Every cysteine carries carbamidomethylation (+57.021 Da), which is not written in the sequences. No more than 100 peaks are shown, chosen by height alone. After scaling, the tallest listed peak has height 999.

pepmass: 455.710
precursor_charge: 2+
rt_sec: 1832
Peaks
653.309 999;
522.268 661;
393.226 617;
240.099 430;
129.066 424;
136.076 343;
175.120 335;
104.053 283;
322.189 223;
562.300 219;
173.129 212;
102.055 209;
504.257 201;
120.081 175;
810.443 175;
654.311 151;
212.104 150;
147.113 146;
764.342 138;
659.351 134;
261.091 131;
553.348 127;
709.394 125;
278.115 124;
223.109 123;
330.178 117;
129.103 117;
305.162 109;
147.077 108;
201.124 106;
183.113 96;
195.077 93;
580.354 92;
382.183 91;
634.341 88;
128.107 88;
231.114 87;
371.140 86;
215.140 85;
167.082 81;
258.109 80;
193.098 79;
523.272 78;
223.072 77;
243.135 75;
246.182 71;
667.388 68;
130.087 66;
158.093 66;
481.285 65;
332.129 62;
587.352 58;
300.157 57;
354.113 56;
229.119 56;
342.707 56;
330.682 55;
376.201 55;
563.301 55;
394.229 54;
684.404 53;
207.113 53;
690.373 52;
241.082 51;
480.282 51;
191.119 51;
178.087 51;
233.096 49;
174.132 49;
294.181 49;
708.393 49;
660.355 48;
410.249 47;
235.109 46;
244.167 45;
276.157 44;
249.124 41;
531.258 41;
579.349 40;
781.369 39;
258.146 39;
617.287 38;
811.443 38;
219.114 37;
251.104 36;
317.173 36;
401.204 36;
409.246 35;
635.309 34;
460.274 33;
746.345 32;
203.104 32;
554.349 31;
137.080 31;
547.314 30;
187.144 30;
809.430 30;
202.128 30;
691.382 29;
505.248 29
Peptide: QEMEAFR, 95%
Formula: C38H59N11O13S
Calculated monoisotopic mass: 909.4015 Da
Intensity explained: 48%
Cleavages seen: 5 of 6
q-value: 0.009
Precursor neutral mass: 909.405 Da
Order taken from the database: Q1-E2
Assignments:
imm(E)	102.055
imm(M)	104.053
imm(F)	120.081
y1-NH3	158.093
y1	175.120
internal-AF-CO	191.119
internal-AF	219.114
internal-EM-CO	233.096
b2-H2O	240.099
b2-NH3	241.082
b2	258.109
internal-EM	261.091
y2-NH3	305.162
y2	322.189
internal-MEA	332.129
b3-H2O	371.140
y3-NH3	376.201
y3	393.226
y3 isotope	394.229
y4-H2O	504.257
y4	522.268
y4 isotope	523.272
y5	653.309
y5 isotope	654.311
y6-H2O	764.342

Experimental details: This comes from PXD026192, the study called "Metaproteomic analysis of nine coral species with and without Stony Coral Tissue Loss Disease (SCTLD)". Sample conditions: organism: Diploria labyrinthiformis; material: coral nubbin (tissue with skeleton). Proteins were digested with trypsin. Spectra were acquired on Orbitrap Fusion Lumos.